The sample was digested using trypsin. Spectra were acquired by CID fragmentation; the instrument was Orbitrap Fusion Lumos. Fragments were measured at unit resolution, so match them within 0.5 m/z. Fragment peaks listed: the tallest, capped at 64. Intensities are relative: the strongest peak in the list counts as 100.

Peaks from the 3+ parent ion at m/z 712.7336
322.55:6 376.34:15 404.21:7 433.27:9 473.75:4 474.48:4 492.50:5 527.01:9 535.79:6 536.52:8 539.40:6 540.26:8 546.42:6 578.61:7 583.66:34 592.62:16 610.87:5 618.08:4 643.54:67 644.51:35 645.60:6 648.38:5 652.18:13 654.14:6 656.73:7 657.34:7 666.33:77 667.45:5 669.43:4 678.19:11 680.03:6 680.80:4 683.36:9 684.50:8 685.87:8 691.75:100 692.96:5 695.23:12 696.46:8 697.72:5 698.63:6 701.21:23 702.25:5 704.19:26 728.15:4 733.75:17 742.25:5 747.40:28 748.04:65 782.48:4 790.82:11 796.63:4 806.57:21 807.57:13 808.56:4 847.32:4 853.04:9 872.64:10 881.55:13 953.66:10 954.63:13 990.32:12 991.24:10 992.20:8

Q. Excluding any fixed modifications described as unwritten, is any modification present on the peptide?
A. Yes, the peptide is modified: a TMT 6/10/11-plex tag on the N-terminus and a TMT 6/10/11-plex tag on K15.

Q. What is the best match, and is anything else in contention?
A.
1) (+229.16)-SNTHISNSLFYPLGK(+229.16) (99%)

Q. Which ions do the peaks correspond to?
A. 376.34 [y1], 433.27 [y2], 492.50 [b7(2+)], 527.01 [b8-18(2+)], 546.42 [y3], 583.66 [b9-18(2+)], 592.62 [b9(2+)], 643.54 [y4], 644.51 [y4 13C], 666.33 [b10(2+)], 669.43 [b4], 678.19 [y10(2+)], 747.40 [b11(2+)], 782.48 [b5], 806.57 [y5], 807.57 [y5 13C], 953.66 [y6]

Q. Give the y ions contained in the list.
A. y1, y2, y3, y4, y5, y6 and y10.

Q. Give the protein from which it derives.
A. 5'-3' DNA helicase ZGRF1 (ZGRF1, Q86YA3), residues 756 to 770.

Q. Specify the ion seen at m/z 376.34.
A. It is y1 at m/z 376.34: the last residue (K), charge 1+.

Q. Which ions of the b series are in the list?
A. b4, b5, b7, b9, b10 and b11.